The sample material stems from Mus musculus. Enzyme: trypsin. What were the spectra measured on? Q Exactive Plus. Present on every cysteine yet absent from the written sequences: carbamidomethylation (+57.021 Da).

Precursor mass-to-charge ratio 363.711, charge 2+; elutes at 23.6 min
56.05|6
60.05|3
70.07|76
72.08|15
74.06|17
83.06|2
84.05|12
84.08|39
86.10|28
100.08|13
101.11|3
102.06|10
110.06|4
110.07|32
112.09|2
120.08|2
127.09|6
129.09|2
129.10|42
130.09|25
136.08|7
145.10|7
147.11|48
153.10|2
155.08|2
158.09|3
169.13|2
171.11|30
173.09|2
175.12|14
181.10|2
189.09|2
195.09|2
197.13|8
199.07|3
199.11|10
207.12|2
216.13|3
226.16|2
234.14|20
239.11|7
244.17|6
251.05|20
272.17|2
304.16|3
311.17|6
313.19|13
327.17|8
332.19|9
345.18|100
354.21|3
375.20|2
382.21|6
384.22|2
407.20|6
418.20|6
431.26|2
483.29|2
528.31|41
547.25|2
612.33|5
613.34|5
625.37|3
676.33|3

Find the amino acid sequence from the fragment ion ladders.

For precursor m/z 363.711 and charge 2+: neutral mass 725.407 Da.

y series | from C-terminus | start H2O + H+ (19.018):
y1 147.11: +128.09 = K
y3 332.19: +185.08 = a gap that fits A + N, or G + Q (order open)
y4 431.26: +99.07 = V
y5 528.31: +97.05 = P
y6 625.37: +97.06 = P
From the final y ion to the whole peptide (MH+): 101.04 = T

These steps get as far as TPPV[gap 185.08]K, leaving the gaps open.

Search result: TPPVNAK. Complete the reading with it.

- NA: calculated 185.080, observed 185.08
The peptide's calculated mass is 725.407 Da.

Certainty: firm, 99%
Peak identities:
- 147.11: y1
- 332.19: y3
- 431.26: y4
- 216.13: y4^2+
- 528.31: y5
- 625.37: y6
- 313.19: y6^2+
- 199.11: b2
- 129.10: y1-H2O
- 130.09: y1-NH3
- 181.10: b2-H2O
- 74.06: a1
- 171.11: a2
- 311.17: internal PVN
- 382.21: internal PVNA
- 70.07: imm. P
- 72.08: imm. V
- 84.08: imm. K-NH3
- 101.11: imm. K